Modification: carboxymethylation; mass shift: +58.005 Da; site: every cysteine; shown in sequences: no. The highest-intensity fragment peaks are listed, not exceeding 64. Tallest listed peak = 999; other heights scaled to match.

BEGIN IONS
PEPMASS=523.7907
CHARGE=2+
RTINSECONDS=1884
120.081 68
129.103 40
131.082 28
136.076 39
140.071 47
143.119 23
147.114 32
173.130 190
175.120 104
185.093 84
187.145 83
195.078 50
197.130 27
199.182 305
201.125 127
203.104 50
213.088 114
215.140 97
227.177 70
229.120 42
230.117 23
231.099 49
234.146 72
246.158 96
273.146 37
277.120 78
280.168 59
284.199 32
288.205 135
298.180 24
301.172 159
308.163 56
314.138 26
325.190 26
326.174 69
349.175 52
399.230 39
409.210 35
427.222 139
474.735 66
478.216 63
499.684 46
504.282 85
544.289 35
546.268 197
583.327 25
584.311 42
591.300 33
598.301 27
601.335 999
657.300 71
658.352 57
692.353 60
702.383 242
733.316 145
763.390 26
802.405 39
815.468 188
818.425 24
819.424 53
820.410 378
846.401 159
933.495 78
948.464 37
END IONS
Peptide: ILGATIEN[Deamidated]SK
Match probability: 99%
Other candidates: none close
Mods: deamidation on N8; Theoretical neutral mass: 1045.5655 Da; Intensity explained: 22%; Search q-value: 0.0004; Neutral mass: 1045.567 Da
Peak assignments: 820.410 [y8], 199.182 [a2], 933.495 [y9], 234.146 [y2], 227.177 [b2], 478.216 [y4], 692.353 [y6], 349.175 [y3], 129.103 [y1-H2O], 802.405 [y8-H2O], 591.300 [y5], 284.199 [b3], 147.114 [y1], 763.390 [y7], 230.117 [int. GAT]

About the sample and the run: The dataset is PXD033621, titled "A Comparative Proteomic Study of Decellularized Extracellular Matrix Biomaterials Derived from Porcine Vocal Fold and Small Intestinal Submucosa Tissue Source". The sample derives from Sus scrofa. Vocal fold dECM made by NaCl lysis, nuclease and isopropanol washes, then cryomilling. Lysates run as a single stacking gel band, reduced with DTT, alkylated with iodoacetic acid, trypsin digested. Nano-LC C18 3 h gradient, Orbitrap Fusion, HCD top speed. Experimental condition: material: vocal fold; treatment: decellularized. Protease: trypsin. The instrument in this experiment was Orbitrap Fusion.